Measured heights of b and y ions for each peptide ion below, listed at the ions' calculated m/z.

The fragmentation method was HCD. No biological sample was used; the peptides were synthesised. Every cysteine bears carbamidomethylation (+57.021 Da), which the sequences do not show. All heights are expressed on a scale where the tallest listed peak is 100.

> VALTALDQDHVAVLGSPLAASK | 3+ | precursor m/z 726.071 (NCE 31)
147.11   28 "y1"
171.11   100 "b2"
234.14   21 "y2"
284.20   26 "b3"
305.18   23 "y3"
376.22   19 "y4"
385.24   15 "b4"
456.28   12 "b5"
586.36   30 "y6"
617.82   13 "b12++"
625.37   13 "y13++"
673.39   13 "y7"
730.41   64 "y8"
746.91   6 "y15++"
804.42   26 "y16++"
843.49   32 "y9"
860.97   42 "y17++"
896.48   61 "y18++"
942.56   23 "y10"
947.01   80 "y19++"
1003.55   49 "y20++"
1013.60   45 "y11"
1039.07   25 "y21++"
1163.61   12 "b11"

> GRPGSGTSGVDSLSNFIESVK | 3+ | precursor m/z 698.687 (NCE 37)
147.11   63 "y1"
333.21   38 "y3"
379.18   10 "b9++"
428.72   8 "b10++"
462.25   38 "y8++"
462.26   38 "y4"
575.34   28 "y5"
613.31   12 "b7"
700.34   12 "b8"
722.41   13 "y6"
757.36   100 "b9"
836.45   35 "y7"
856.43   30 "b10"
923.48   97 "y8"
971.45   40 "b11"
1036.57   11 "y9"
1058.49   36 "b12"
1123.60   10 "y10"
1238.63   24 "y11"

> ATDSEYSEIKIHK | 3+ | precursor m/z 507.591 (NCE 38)
147.11   100 "y1"
173.09   63 "b2"
284.17   98 "y2"
319.72   10 "y5++"
397.26   41 "y3"
427.76   19 "y7++"
509.29   40 "y8++"
525.35   53 "y4"
573.81   17 "y9++"
617.33   23 "y10++"
638.43   31 "y5"
674.84   18 "y11++"
725.36   11 "y12++"
767.48   27 "y6"
854.51   77 "y7"
1017.57   44 "y8"
1146.62   9 "y9"

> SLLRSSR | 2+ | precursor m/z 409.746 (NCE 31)
175.12   63 "y1"
201.12   100 "b2"
253.15   3 "y4++"
262.15   12 "y2"
309.69   19 "y5++"
314.21   7 "b3"
349.18   64 "y3"
366.23   9 "y6++"
470.31   14 "b4"
505.28   9 "y4"
557.34   9 "b5"
618.37   8 "y5"
644.37   28 "b6"

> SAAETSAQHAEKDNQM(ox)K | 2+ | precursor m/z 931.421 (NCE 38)
147.11   7 "y1"
159.08   100 "b2"
230.11   97 "b3"
294.15   40 "y2"
359.16   39 "b4"
442.20   27 "b9++"
460.20   26 "b5"
536.25   24 "y4"
618.27   10 "b7"
651.28   15 "y5"
746.33   10 "b8"
779.37   10 "y6"
784.85   12 "b15++"
883.39   29 "b9"
908.41   29 "y7"
954.43   36 "b10"
979.45   24 "y8"
1083.47   29 "b11"
1116.51   29 "y9"
1440.64   12 "b14"

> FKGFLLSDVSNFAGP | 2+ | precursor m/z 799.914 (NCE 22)
116.07   41 "y1"
173.09   100 "y2"
244.13   25 "y3"
276.17   7 "b2"
391.20   9 "y4"
480.26   3 "b4"
505.24   3 "y5"
592.27   12 "y6"
593.34   11 "b5"
604.82   2 "b11++"
678.35   11 "b12++"
706.43   23 "b6"
713.87   33 "b13++"
742.38   46 "b14++"
793.46   9 "b7"
806.37   3 "y8"
893.40   15 "y9"
908.49   6 "b8"
1006.48   7 "y10"
1007.56   15 "b9"
1094.59   5 "b10"
1119.57   3 "y11"
1208.63   9 "b11"
1323.66   2 "y13"
1355.70   22 "b12"
1426.74   46 "b13"
1483.76   15 "b14"

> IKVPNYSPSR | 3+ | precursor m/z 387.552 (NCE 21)
175.12   5 "y1"
180.11   11 "y3++"
223.62   7 "y4++"
242.19   4 "b2"
262.15   3 "y2"
276.68   3 "b5++"
305.15   3 "y5++"
341.25   3 "b3"
358.21   6 "b6++"
359.20   100 "y3"
401.73   6 "b7++"
410.70   8 "y7++"
438.31   1 "b4"
446.24   32 "y4"
460.24   9 "y8++"
524.28   19 "y9++"
552.35   10 "b5"
609.30   11 "y5"
715.41   9 "b6"
802.45   1 "b7"
820.39   5 "y7"

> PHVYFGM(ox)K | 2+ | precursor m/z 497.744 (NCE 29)
147.11   24 "y1"
235.12   100 "b2"
294.15   5 "y2"
334.19   14 "b3"
351.17   10 "y3"
351.17   10 "b6++"
449.22   53 "y7++"
497.25   9 "b4"
498.24   40 "y4"
644.32   1 "b5"
661.30   25 "y5"
701.34   8 "b6"
760.37   38 "y6"
897.43   7 "y7"

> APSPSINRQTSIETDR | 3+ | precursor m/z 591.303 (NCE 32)
169.10   11 "b2"
175.12   7 "y1"
256.13   7 "b3"
391.19   3 "y3"
520.24   3 "y4"
553.28   1 "y9++"
610.30   6 "y10++"
633.32   3 "y5"
666.85   7 "y11++"
667.34   3 "b7"
710.36   22 "y12++"
720.35   3 "y6"
758.89   100 "y13++"
802.41   79 "y14++"
821.40   2 "y7"
850.93   12 "y15++"
949.46   1 "y8"